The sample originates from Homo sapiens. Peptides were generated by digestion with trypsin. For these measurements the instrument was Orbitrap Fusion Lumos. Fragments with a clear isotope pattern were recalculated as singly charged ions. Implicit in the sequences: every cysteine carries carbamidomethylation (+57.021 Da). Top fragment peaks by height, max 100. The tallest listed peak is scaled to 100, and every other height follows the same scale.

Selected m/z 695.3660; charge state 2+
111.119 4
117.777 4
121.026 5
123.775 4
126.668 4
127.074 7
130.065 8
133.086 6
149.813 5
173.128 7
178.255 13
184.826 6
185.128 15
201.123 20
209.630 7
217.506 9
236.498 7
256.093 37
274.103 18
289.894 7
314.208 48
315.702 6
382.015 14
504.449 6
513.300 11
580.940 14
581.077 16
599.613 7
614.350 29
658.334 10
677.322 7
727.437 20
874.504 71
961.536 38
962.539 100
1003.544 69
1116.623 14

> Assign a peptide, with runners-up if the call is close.
DSALEFLTQLSR(+10)
How sure: very strong, 99%
Not ruled out: -

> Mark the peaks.
185.13: y1 +R(+10), 513.30: y4 +QLS, 614.35: y5 +T, 727.44: y6 +L, 874.50: y7 +F, 1003.54: y8 +E, 1116.62: y9 +L, 274.10: b3 +DSA, 256.09: b3-H2O, 173.13: int. LS-CO, 201.12: int. LS

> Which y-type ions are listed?
y1, y4, y5, y6, y7, y8 and y9.

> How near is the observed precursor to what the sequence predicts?
m/z calculated: 695.3660. Resulting error: 0.0 ppm.

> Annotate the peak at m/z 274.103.
That peak, m/z 274.103, is b3: the first 3 residues (DSA), charge 1+.

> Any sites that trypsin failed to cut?
No site was missed.